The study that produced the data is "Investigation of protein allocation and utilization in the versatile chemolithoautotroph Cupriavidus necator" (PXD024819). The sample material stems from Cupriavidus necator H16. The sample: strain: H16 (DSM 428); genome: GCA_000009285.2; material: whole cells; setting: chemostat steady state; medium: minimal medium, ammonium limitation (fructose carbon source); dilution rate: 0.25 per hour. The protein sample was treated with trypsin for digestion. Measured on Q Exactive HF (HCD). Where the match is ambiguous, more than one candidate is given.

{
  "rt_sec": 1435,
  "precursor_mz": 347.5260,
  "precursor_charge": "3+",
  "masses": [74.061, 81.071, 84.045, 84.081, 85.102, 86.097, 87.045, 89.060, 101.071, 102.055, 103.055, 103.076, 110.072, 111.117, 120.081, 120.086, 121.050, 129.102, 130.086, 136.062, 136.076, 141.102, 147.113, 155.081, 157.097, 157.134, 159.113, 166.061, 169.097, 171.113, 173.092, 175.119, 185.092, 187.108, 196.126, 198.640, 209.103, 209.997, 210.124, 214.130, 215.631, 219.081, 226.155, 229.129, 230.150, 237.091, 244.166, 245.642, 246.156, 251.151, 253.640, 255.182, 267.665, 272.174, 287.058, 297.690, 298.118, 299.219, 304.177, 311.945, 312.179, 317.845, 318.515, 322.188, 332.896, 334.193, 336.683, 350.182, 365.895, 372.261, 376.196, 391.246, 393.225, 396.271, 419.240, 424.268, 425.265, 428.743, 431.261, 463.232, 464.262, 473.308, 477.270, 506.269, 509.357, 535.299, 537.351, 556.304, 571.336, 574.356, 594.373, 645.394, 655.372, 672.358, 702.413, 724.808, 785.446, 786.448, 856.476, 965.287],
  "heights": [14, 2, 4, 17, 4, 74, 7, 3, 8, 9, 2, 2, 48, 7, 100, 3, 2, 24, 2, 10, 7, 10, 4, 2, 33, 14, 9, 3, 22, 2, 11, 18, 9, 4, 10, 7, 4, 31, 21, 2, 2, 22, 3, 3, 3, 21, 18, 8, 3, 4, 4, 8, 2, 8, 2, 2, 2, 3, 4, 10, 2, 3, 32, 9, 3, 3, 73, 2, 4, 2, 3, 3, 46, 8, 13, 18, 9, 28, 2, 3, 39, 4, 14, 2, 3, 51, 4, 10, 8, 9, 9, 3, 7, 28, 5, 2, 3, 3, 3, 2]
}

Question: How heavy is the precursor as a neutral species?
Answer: A neutral mass of 1039.556 Da follows from (m/z − 1.00728) × 3.

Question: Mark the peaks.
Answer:
| m/z | ion |
|---|---|
| 175.119 | y(1) |
| 246.156 | y(2) |
| 393.225 | y(3) |
| 464.262 | y(4) |
| 535.299 | y(5) |
| 672.358 | y(6) |
| 336.683 | y(6)^2+ |
| 785.446 | y(7) |
| 856.476 | y(8) |
| 428.743 | y(8)^2+ |
| 477.270 | y(9)^2+ |
| 318.515 | y(9)^3+ |
| 185.092 | b(2) |
| 506.269 | b(5) |
| 253.640 | b(5)^2+ |
| 229.129 | y(2)-17 |
| 376.196 | y(3)-17 |
| 157.097 | a(2) |
| 141.102 | int. PA-28 |
| 169.097 | int. PA |
| 209.103 | int. HA |
| 251.151 | int. IH |
| 322.188 | int. AIH |
| 419.240 | int. PAIH |
| 86.097 | imm(L/I) |
| 110.072 | imm(H) |
| 120.081 | imm(F) |
| 786.448 | y(7) 13C |

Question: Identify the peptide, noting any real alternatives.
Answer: SPAIHAAFAR
Assignment confidence: almost certain, 99%
Likely co-fragmented peptide: FGRPLLGATTKPK, charge 4, m/z 347.21; its peaks: y(1) 147.113, y(2) 244.166, y(3) 372.261, y(4) 473.308, b(5) 571.336, y(5) 574.356, y(6) 645.394, y(7) 702.413